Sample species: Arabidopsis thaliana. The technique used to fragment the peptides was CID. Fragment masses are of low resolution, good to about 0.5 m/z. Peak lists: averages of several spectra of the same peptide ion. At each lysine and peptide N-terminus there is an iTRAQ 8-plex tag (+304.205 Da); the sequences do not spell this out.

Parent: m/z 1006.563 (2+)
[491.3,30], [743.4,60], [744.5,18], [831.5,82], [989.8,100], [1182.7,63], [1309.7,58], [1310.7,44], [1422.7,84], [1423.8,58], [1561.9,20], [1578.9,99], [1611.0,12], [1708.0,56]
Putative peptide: EGVIQHSTINNLGIGR
Estimated confidence: 90%
Modifications: only the fixed ones
Chemical formula: C79[13C]7H146N27[15N]O27
Order not shown by the fragments: H6-I9, N10-L12, G13-R16
Annotated peaks: 491.3 is b2, 743.4 is y7, 744.5 is y7 13C, 831.5 is b5, 1309.7 is y12, 1310.7 is y12 13C, 1422.7 is y13, 1423.8 is y13 13C, 1561.9 is y15-NH3, 1578.9 is y15, 1611.0 is b12